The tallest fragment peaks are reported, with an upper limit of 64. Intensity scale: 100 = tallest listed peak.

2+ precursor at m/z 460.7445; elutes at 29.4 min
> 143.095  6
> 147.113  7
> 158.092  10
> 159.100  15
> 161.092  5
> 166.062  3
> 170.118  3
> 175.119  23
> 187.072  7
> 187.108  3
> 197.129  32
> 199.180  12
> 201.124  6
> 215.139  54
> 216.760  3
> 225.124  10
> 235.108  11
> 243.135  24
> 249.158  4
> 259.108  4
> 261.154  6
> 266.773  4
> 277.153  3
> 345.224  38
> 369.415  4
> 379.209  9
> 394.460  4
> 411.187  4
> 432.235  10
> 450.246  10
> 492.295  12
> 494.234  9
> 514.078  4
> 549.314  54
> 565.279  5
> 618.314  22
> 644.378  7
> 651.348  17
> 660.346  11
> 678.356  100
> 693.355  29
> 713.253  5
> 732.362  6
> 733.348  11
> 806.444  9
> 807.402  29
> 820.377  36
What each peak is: 158.092: y1-NH3, 175.119: y1, 215.139: a2, 225.124: b2-H2O, 243.135: b2, 432.235: y3-H2O, 450.246: y3, 565.279: y4, 618.314: b5, 660.346: y5-H2O, 678.356: y5, 807.402: y6
Hits:
1. IEIDFQR (confidence 0.50)
2. IELDFQR (confidence 0.50)
Observed mass: 919.474 Da

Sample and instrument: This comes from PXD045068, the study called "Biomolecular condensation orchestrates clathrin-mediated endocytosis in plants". Organism(s): Arabidopsis thaliana. Recorded for this sample: strain: PSB-D; material: cell suspension culture. Proteins were cut into peptides with trypsin. Spectra from Q Exactive.